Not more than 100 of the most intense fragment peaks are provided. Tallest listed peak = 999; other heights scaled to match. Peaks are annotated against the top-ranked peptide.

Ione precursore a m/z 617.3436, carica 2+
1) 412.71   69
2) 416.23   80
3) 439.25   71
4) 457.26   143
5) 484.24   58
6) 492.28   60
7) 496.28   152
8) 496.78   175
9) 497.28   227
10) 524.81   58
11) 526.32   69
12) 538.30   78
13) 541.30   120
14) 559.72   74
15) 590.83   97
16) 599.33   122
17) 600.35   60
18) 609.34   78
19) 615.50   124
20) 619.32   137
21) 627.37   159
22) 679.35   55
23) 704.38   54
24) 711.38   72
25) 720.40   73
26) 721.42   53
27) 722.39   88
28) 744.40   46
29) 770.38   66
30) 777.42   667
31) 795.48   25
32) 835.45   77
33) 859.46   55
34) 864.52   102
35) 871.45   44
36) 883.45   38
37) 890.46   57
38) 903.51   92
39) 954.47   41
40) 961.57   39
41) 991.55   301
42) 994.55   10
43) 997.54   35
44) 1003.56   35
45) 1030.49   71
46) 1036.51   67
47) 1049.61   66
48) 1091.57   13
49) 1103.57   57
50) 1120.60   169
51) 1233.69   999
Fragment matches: b3-18 439.25, b3 457.26, y4 492.28, y8(2+) 496.28, y8(2+) iso1 496.78, b5 627.37, y6 720.40, y7 777.42, b7-18 871.45, y8 991.55, y9-17 1103.57, y9 1120.60
Proposed sequence: LEK(+86.04)GIDFIGR (prob. 90%)
Modifications: hydroxyisobutyrylation on K3 | Theoretical neutral mass: 1232.6765 Da | Precursor mass error: -3.1 ppm | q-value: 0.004 | Organism: Mus musculus | Neutral mass: 1232.673 Da

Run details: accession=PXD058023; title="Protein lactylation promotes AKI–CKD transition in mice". The sample was sourced from Mus musculus. Experimental condition: material: kidney. Protein digestion was performed with trypsin. Acquisition instrument: timsTOF Pro. Fragments with a clear isotope pattern were recalculated as singly charged ions.